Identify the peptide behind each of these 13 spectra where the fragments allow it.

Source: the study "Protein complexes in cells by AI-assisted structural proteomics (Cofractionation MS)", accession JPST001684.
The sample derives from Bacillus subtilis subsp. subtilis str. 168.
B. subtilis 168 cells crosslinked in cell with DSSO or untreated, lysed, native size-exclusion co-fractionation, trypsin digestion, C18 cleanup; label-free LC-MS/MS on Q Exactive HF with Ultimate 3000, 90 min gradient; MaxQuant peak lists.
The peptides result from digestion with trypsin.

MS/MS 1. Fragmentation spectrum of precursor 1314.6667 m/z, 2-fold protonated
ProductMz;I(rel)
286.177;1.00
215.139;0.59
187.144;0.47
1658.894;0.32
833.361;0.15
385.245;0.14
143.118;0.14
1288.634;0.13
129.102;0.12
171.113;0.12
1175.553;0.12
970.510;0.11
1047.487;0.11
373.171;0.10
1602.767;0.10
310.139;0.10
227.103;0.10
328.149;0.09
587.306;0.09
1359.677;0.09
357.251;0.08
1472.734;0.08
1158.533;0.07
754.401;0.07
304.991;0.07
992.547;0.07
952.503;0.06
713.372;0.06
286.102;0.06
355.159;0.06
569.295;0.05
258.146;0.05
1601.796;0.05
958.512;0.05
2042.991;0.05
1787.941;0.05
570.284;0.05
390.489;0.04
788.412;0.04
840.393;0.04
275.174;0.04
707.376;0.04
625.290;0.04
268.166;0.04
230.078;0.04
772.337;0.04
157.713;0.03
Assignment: TIAVSDPETIELAIQTLKE[Methyl]ENDNA (prob. 15%); else TIAVSDPETIELAIQTLKEE[Methyl]NDNA (prob. 15%); else TIAVSDPETIELAIQTLKEEND[Methyl]NA (prob. 10%); else something unlisted (prob. 60%)
Positional isomers that this scan does not fully resolve.
Annotation for the first candidate: [(143.118, "internal AV-CO"), (171.113, "internal AV"), (187.144, "a2"), (215.139, "b2"), (227.103, "internal PE"), (230.078, "internal ND"), (258.146, "internal AVS"), (268.166, "b3-H2O"), (286.177, "b3"), (310.139, "internal PET-H2O"), (328.149, "internal PET"), (357.251, "a4"), (373.171, "internal AVSD"), (385.245, "b4"), (569.295, "b6-H2O"), (587.306, "b6"), (833.361, "y7"), (1047.487, "y9"), (1158.533, "y10-NH3"), (1175.553, "y10"), (1288.634, "y11"), (1359.677, "y12"), (1472.734, "y13"), (1601.796, "y14")]

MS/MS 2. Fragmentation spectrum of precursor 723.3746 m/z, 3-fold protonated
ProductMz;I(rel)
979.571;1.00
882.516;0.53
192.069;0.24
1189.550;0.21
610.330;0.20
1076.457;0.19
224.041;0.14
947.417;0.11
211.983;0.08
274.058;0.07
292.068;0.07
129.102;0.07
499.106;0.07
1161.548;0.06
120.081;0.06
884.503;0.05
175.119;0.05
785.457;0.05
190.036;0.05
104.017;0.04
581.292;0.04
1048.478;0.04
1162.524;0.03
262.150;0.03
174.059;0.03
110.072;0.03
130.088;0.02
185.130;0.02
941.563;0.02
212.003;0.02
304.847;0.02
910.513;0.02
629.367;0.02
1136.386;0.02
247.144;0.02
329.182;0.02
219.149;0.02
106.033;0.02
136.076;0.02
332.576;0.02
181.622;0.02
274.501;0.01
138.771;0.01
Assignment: VFNRE[Methyl]DGDELPPGVNQLVR (prob. 15%); else VFNR[Methyl]EDGDELPPGVNQLVR (prob. 10%); else VFNRED[Methyl]GDELPPGVNQLVR (prob. 5%); else VFNREDGD[Methyl]ELPPGVNQLVR (prob. 5%); else something unlisted (prob. 65%)
Positional isomers that this scan does not fully resolve.
Annotation for the first candidate: [(120.081, "Imm-F"), (175.119, "y1"), (219.149, "a2"), (247.144, "b2"), (629.367, "y5"), (785.457, "y7"), (882.516, "y8"), (947.417, "b8"), (979.571, "y9"), (1076.457, "b9"), (1161.548, "a10"), (1189.550, "b10")]

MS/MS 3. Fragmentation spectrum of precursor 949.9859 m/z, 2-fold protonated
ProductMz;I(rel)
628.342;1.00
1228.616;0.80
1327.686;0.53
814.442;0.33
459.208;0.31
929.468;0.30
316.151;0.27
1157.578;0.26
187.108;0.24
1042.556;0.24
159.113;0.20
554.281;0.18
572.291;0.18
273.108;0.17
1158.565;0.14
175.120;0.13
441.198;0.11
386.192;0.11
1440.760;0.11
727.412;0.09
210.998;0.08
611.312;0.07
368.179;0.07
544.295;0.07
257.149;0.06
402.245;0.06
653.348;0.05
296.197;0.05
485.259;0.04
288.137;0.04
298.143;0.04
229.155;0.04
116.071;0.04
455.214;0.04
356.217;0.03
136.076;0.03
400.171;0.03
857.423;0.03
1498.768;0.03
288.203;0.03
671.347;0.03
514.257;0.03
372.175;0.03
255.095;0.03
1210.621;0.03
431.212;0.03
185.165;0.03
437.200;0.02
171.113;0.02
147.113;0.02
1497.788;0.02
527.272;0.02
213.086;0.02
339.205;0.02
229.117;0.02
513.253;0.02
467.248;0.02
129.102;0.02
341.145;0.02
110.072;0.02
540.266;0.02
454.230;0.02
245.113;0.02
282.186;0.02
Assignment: SVEE[Methyl]LVADLDSVPENIR (prob. 90%)
Annotation: [(159.113, "a2"), (171.113, "internal VA"), (175.120, "y1"), (187.108, "b2"), (229.117, "internal VE"), (229.155, "internal E[Methyl]L-CO"), (245.113, "internal EE[Methyl]-CO"), (255.095, "internal EE[Methyl]-H2O"), (257.149, "internal E[Methyl]L"), (273.108, "internal EE[Methyl]"), (288.203, "y2"), (298.143, "b3-H2O"), (316.151, "b3"), (341.145, "internal PEN"), (356.217, "internal E[Methyl]LV"), (368.179, "internal EE[Methyl]L-H2O"), (372.175, "internal VEE[Methyl]"), (386.192, "internal EE[Methyl]L"), (402.245, "y3"), (431.212, "a4"), (441.198, "b4-H2O"), (454.230, "internal PENI"), (459.208, "b4"), (485.259, "internal VEE[Methyl]L"), (514.257, "y4-NH3"), (544.295, "a5"), (554.281, "b5-H2O"), (572.291, "b5"), (611.312, "y5-NH3"), (628.342, "y5"), (653.348, "b6-H2O"), (727.412, "y6"), (814.442, "y7"), (857.423, "b8"), (929.468, "y8"), (1042.556, "y9"), (1157.578, "y10"), (1228.616, "y11"), (1327.686, "y12"), (1440.760, "y13")]

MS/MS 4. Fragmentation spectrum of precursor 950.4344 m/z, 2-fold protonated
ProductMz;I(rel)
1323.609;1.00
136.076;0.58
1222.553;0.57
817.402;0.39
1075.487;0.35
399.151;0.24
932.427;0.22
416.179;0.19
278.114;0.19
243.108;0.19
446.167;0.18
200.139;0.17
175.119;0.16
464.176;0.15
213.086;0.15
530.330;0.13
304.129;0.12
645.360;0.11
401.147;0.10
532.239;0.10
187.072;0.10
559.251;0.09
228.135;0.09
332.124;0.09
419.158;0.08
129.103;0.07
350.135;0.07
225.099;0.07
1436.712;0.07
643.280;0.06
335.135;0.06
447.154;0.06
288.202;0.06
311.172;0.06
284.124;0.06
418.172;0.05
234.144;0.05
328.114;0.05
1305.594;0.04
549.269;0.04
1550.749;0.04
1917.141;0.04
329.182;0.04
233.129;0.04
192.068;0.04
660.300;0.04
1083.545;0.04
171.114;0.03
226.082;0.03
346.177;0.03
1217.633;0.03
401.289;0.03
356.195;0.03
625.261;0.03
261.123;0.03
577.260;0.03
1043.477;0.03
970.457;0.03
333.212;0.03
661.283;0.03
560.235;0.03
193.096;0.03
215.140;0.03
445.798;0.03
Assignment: EGYNITFE[Methyl]DGDDEILR (prob. 90%)
Annotation: [(136.076, "Imm-Y"), (175.119, "y1"), (187.072, "b2"), (200.139, "internal NI-CO"), (215.140, "internal IT"), (228.135, "internal NI"), (278.114, "internal YN"), (288.202, "y2"), (311.172, "internal NIT-H2O"), (329.182, "internal NIT"), (332.124, "b3-H2O"), (335.135, "internal GYN"), (350.135, "b3"), (401.289, "y3"), (446.167, "b4-H2O"), (447.154, "b4-NH3"), (464.176, "b4"), (530.330, "y4"), (549.269, "a5"), (559.251, "b5-H2O"), (560.235, "b5-NH3"), (577.260, "b5"), (645.360, "y5"), (660.300, "b6-H2O"), (661.283, "b6-NH3"), (817.402, "y7"), (932.427, "y8"), (1075.487, "y9"), (1222.553, "y10"), (1305.594, "y11-H2O"), (1323.609, "y11"), (1436.712, "y12"), (1550.749, "y13")]

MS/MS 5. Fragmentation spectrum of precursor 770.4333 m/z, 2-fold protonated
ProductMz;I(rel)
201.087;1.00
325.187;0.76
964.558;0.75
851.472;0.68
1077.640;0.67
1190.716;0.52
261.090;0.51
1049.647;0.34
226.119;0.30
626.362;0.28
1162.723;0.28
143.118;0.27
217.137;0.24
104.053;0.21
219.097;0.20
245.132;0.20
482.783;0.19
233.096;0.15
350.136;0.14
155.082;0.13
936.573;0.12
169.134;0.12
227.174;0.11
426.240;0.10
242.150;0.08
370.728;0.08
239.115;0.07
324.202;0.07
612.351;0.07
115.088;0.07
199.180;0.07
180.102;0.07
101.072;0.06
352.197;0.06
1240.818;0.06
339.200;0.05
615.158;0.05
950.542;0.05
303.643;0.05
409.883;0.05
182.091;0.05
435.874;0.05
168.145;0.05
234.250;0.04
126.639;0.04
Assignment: R[Methyl]LLNDPQLILMEA (prob. 50%); else RLLND[Methyl]PQLILMEA (prob. 35%); else something unlisted (prob. 15%)
Positional isomers that this scan does not fully resolve.
Annotation for the first candidate: [(101.072, "Imm-Q"), (104.053, "Imm-M"), (199.180, "internal LL-CO"), (201.087, "y2-H2O"), (217.137, "internal LM-CO"), (219.097, "y2"), (226.119, "internal PQ"), (227.174, "internal LL"), (233.096, "internal ME-CO"), (242.150, "internal QL"), (245.132, "internal LM"), (261.090, "internal ME"), (339.200, "internal PQL"), (350.136, "y3"), (426.240, "b7²⁺"), (482.783, "b8²⁺"), (626.362, "b5"), (851.472, "b7"), (964.558, "b8"), (1049.647, "a9"), (1077.640, "b9"), (1162.723, "a10"), (1190.716, "b10")]

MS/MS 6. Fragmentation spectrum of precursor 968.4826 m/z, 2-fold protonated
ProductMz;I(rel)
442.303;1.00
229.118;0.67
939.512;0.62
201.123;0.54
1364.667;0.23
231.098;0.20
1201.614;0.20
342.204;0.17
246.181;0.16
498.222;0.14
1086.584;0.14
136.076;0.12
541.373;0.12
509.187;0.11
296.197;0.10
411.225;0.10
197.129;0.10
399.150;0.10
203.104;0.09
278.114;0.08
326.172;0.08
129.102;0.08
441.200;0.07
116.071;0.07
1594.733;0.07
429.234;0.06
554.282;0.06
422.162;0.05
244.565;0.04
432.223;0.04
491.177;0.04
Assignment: none found

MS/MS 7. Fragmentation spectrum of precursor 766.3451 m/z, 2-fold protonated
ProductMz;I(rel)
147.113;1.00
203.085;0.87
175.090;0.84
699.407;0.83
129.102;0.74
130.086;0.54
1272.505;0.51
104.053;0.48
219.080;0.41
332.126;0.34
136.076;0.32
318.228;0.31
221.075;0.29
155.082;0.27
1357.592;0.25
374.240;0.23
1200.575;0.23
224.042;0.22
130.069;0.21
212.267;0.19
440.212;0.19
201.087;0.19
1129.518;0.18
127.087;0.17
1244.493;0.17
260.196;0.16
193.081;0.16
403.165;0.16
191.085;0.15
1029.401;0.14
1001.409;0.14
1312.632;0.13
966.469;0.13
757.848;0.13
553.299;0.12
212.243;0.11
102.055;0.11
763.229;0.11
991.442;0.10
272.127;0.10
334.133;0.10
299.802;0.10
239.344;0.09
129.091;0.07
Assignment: not identified

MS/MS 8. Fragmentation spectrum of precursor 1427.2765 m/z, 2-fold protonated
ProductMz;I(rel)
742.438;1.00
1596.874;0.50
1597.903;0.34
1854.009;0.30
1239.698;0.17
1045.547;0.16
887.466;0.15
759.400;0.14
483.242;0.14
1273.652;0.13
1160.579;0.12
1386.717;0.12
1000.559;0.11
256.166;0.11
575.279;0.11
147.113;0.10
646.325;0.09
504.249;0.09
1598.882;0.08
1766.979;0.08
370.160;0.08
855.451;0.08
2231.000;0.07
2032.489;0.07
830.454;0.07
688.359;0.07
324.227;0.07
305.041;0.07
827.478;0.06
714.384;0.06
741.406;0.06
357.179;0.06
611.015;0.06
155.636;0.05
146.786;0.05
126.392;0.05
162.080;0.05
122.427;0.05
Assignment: AALFDQLAGISGIPILLDTSDPE[Methyl]EIIK (prob. 45%); else AALFDQLAGISGIPILLDTSDPEE[Methyl]IIK (prob. 45%); else something unlisted (prob. 10%)
Positional isomers that this scan does not fully resolve.
Annotation for the first candidate: [(147.113, "y1"), (256.166, "b3"), (324.227, "internal IPI"), (357.179, "internal DQL"), (370.160, "internal PE[Methyl]E"), (483.242, "internal PE[Methyl]EI"), (504.249, "internal LFDQ"), (646.325, "b6"), (741.406, "b7-H2O"), (742.438, "y6"), (759.400, "b7"), (830.454, "b8"), (887.466, "b9"), (1000.559, "b10"), (1045.547, "y9"), (1160.579, "y10"), (1273.652, "y11"), (1386.717, "y12"), (1596.874, "y14"), (1766.979, "y16"), (1854.009, "y17")]

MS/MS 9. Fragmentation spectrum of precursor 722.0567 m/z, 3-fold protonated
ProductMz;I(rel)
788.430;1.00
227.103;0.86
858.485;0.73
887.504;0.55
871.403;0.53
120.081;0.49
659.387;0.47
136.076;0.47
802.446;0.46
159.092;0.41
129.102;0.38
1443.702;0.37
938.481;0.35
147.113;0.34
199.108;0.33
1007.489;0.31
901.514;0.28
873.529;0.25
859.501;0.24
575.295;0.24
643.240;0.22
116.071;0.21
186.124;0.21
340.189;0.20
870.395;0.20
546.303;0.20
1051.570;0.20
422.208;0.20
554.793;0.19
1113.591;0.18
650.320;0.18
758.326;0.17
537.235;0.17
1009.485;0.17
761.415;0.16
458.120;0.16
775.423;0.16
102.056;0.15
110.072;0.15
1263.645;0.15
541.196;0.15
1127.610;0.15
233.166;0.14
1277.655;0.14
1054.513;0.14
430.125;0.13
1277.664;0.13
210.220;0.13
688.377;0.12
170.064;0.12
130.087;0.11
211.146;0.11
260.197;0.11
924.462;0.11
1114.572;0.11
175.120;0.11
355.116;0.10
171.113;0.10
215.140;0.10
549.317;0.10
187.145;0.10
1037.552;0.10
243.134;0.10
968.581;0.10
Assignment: unidentified

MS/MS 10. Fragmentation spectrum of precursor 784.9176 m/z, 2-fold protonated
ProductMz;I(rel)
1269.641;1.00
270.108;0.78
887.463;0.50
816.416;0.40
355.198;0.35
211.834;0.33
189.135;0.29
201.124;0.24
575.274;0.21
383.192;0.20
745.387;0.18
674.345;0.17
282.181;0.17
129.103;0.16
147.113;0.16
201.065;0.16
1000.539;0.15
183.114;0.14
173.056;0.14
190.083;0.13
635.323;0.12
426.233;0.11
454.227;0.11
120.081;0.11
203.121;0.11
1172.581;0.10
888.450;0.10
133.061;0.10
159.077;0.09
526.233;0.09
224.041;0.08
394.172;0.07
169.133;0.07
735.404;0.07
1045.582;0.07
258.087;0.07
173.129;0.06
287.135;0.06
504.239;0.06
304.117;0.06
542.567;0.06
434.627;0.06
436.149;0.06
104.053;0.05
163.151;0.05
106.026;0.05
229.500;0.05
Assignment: LSVPGDIAAAVAEADR[Methyl] (prob. 80%); else LSVPGDIAAAVAEAD[Methyl]R (prob. 5%); else something unlisted (prob. 15%)
Positional isomers that this scan does not fully resolve.
Annotation for the first candidate: [(173.056, "internal GD"), (173.129, "a2"), (183.114, "b2-H2O"), (189.135, "y1"), (201.124, "b2"), (270.108, "internal PGD"), (282.181, "b3-H2O"), (287.135, "y2-NH3"), (383.192, "internal PGDI"), (454.227, "internal PGDIA"), (504.239, "y4"), (575.274, "y5"), (635.323, "y13²⁺"), (674.345, "y6"), (735.404, "b8-H2O"), (745.387, "y7"), (816.416, "y8"), (887.463, "y9"), (1000.539, "y10"), (1172.581, "y12"), (1269.641, "y13")]

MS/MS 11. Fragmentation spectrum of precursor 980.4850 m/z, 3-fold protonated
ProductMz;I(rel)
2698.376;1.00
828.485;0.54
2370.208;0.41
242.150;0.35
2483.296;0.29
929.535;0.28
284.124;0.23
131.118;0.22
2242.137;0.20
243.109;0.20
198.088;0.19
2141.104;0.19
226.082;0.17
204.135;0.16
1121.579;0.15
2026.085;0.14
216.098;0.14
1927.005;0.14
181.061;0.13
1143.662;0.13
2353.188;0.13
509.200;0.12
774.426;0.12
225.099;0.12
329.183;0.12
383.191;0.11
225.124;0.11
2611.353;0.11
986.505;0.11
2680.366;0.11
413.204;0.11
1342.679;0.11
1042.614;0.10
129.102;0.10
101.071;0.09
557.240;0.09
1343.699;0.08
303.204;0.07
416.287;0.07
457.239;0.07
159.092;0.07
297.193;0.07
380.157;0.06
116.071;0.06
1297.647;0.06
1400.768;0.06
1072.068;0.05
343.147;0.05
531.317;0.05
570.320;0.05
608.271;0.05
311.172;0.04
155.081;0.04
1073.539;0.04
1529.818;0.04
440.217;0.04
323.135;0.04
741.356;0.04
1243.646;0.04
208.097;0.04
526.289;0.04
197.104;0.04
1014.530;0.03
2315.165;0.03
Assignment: QNPGEVC[+71.0371]PAKWEEGGE[+14.0157]TLTPSLDLVGK (prob. 35%); else something unlisted (prob. 65%)
Annotation: [(101.071, "a1"), (129.102, "y1-H2O"), (159.092, "Imm-W"), (204.135, "y2"), (225.099, "b2-H2O"), (226.082, "b2-NH3"), (243.109, "b2"), (284.124, "internal PGE"), (297.193, "internal PAK"), (303.204, "y3"), (323.135, "b3-NH3"), (343.147, "internal C[+71.0371]PA"), (380.157, "b4-NH3"), (383.191, "internal PGEV"), (413.204, "internal PSLD"), (416.287, "y4"), (509.200, "b5-NH3"), (526.289, "internal PSLDL"), (531.317, "y5"), (557.240, "internal PGEVC[+71.0371]"), (608.271, "b6-NH3"), (741.356, "internal PAKWEE"), (828.485, "y8"), (929.535, "y9"), (1042.614, "y10"), (1143.662, "y11"), (1400.768, "y14"), (1529.818, "y15"), (2141.104, "y20"), (2315.165, "y21")]

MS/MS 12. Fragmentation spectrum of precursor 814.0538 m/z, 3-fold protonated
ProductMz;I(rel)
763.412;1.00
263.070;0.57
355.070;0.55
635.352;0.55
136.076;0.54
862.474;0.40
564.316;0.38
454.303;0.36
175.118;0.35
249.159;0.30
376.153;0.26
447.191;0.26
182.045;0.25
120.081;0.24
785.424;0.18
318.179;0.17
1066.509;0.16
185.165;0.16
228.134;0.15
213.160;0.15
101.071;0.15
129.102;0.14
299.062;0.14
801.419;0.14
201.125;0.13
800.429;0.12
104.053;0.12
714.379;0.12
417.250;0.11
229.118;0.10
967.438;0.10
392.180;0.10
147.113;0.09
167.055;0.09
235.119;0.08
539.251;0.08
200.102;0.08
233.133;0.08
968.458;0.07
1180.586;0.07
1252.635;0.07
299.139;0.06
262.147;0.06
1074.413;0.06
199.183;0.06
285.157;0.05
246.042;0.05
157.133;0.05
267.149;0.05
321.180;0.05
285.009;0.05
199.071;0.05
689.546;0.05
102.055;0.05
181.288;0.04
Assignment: IYDPHTYE[Methyl]GMEDLVQAFVE[Methyl]R (prob. 15%); else IYDPHTYEGME[Methyl]DLVQAFVE[Methyl]R (prob. 15%); else IYDPHTYEGMED[Methyl]LVQAFVE[Methyl]R (prob. 5%); else something unlisted (prob. 65%)
Positional isomers that this scan does not fully resolve.
Annotation for the first candidate: [(101.071, "Imm-Q"), (102.055, "Imm-E"), (104.053, "Imm-M"), (120.081, "Imm-F"), (136.076, "Imm-Y"), (175.118, "y1"), (185.165, "internal LV-CO"), (200.102, "internal QA"), (201.125, "internal DL-CO"), (213.160, "internal LV"), (228.134, "internal VQ"), (229.118, "internal DL"), (235.119, "internal PH"), (249.159, "a2"), (318.179, "y2"), (376.153, "internal YDP"), (392.180, "b3"), (417.250, "y3"), (564.316, "y4"), (635.352, "y5"), (763.412, "y6"), (862.474, "y7")]

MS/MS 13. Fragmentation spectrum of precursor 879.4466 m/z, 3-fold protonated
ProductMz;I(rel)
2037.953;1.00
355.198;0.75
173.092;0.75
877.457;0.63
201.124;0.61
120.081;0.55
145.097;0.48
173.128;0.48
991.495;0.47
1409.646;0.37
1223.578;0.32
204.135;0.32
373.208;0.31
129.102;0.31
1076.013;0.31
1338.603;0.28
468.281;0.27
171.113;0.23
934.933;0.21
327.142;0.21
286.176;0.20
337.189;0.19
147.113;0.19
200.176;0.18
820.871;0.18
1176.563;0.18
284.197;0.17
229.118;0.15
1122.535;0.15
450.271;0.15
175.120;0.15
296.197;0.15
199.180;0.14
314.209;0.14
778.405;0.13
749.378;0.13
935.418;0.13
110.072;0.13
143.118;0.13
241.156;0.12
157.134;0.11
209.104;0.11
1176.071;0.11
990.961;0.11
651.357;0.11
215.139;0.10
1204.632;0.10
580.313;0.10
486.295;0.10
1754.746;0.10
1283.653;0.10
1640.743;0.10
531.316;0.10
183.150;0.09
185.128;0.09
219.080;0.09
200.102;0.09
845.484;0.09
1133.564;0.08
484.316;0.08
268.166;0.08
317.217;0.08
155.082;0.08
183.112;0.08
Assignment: TAISLLGLLDSE[Methyl]ADTMNPEANYRK (prob. 55%); else TAISLLGLLD[Methyl]SEADTMNPEANYRK (prob. 30%); else something unlisted (prob. 15%)
Positional isomers that this scan does not fully resolve.
Annotation for the first candidate: [(129.102, "y1-H2O"), (143.118, "internal LG-CO"), (145.097, "a2"), (147.113, "y1"), (155.082, "b2-H2O"), (157.134, "internal AI-CO"), (171.113, "internal LG"), (173.092, "b2"), (173.128, "internal IS-CO"), (183.112, "internal IS-H2O"), (185.128, "internal AI"), (201.124, "internal IS"), (229.118, "internal LD"), (268.166, "b3-H2O"), (284.197, "internal LLG"), (286.176, "b3"), (296.197, "internal ISL-H2O"), (314.209, "internal ISL"), (355.198, "b4-H2O"), (373.208, "b4"), (468.281, "b5-H2O"), (486.295, "b5"), (580.313, "y4"), (651.357, "y5"), (877.457, "y7"), (990.961, "y17²⁺"), (991.495, "y8"), (1076.013, "y19²⁺"), (1122.535, "y9"), (1176.071, "y21²⁺"), (1176.563, "y21²⁺ isotope"), (1223.578, "y10"), (1338.603, "y11"), (1409.646, "y12"), (1754.746, "y15"), (2037.953, "y18")]